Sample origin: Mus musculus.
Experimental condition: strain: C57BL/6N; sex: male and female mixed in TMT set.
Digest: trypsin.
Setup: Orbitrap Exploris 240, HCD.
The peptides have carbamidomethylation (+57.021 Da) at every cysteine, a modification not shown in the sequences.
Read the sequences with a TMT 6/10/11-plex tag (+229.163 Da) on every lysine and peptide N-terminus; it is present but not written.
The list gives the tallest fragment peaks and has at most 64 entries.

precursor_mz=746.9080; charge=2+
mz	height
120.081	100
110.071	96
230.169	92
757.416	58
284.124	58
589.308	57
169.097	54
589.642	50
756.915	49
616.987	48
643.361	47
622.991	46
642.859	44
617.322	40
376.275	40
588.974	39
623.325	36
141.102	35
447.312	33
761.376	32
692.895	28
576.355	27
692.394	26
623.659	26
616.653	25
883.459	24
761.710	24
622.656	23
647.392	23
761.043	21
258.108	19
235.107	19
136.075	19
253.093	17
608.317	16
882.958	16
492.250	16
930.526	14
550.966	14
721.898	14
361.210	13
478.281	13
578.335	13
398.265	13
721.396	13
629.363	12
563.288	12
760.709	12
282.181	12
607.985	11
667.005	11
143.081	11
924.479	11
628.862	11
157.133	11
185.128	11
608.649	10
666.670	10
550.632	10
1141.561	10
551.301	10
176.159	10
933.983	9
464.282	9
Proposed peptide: MMAPFFYK
How sure: strong
Other candidates: -
Modifications: only the fixed ones
Formula: C67[13C]8H111N11[15N]2O14S2
Matched intensity: 18%
Bonds covered: 4 of 7
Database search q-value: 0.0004
Protein match: Plasma protease C1 inhibitor (Serping1, P97290)
Protein positions: 313-320
Organism: Mus musculus
Measured neutral mass: 1491.801 Da
Order not fixed by the main ion series: P4-Y7
Annotation: 120.081: imm(F); 136.075: imm(Y); 230.169: intact tag; 361.210: b1; 376.275: y1; 492.250: b2; 563.288: b3; 930.526: y5